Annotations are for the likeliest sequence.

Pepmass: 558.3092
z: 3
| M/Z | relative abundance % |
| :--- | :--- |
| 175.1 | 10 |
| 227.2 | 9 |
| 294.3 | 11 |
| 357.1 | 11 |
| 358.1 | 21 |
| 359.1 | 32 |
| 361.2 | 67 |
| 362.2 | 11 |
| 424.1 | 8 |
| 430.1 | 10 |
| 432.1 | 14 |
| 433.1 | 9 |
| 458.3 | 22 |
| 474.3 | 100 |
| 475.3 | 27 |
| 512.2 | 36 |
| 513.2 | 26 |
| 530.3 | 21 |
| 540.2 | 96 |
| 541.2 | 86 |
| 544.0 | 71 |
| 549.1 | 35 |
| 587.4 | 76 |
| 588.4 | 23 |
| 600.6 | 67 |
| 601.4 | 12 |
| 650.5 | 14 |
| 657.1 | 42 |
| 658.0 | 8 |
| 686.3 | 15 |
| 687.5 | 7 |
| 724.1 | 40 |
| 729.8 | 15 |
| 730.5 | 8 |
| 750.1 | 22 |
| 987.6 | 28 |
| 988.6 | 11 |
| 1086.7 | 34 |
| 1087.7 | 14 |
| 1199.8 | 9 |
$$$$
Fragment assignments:
175.1	y1 +R
361.2	y2 +E[Carbamidomethyl]
474.3	y3 +L
587.4	y4 +I
294.3	y4++
686.3	y5 +V
724.1	y12++
227.2	b2 +LI
430.1	b8++
987.6	b9 +E
1086.7	b10 +V
544.0	b10++
1199.8	b11 +I
600.6	b11++
657.1	b12++ +L
750.1	b13++ +E[Carbamidomethyl]
362.2	y2 isotope
475.3	y3 isotope
588.4	y4 isotope
687.5	y5 isotope
988.6	b9 isotope
1087.7	b10 isotope
Rank 1: LITTNSVEEVILE[Carbamidomethyl]R
Estimated probability: 90%
Precursor error: +0.9 ppm; Intensity explained: 60%; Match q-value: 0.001; Protein: Transcription regulatory protein SNF2 (SNF2, P22082); Organism: Saccharomyces cerevisiae; Observed mass: 1671.906 Da

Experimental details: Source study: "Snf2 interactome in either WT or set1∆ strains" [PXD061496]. Biological source: Saccharomyces cerevisiae. Recorded for this sample: material: Snf2-GFP affinity purification; extract: GFP nanobody pull-down, in-gel trypsin digest. Proteins were proteolysed with trypsin. What were the spectra measured on? Orbitrap Fusion. The fragment scans are low resolution (about ±0.5 m/z).